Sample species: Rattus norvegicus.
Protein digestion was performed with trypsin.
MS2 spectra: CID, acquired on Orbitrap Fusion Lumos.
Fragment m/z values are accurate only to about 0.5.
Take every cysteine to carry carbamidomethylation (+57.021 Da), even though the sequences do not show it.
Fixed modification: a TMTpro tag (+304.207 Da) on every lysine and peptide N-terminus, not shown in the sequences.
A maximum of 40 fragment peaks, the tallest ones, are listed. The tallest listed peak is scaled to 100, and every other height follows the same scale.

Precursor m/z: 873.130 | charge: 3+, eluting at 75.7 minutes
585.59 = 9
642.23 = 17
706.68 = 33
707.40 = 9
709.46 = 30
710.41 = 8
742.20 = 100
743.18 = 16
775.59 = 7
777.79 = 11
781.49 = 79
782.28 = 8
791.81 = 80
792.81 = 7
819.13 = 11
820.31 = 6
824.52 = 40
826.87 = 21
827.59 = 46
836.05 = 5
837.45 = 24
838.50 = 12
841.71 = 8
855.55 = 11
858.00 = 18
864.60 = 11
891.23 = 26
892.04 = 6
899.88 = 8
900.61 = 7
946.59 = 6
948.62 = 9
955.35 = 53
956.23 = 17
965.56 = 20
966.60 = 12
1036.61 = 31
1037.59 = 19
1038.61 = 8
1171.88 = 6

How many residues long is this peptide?
Number of residues: 17.

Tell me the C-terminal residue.
E, glutamate.

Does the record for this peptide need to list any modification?
No, there is none to report.

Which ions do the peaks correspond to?
  709.46 y(3) +KEE
  837.45 y(4) +Q
  965.56 y(5) +Q
  1036.61 y(6) +A
  585.59 b(7)(2+)
  642.23 b(8)(2+) +L
  706.68 b(9)(2+) +E
  742.20 b(10)(2+) +A
  791.81 b(11)(2+) +V
  826.87 b(12)(2+) +A
  891.23 b(13)(2+) +Q
  955.35 b(14)(2+) +Q
  781.49 b(15)(3+) +K
  824.52 b(16)(3+) +E
  948.62 y(5)-17
  710.41 y(3) isotope
  838.50 y(4) isotope
  966.60 y(5) isotope
  1037.59 y(6) isotope

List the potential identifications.
* NHVQEQELEAVAQQKEE 0.99

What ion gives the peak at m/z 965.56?
The annotation at m/z 965.56 is y(5), which stands for the last 5 residues (QQKEE), charge 1+.

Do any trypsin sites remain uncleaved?
The peptide has 1, after K15.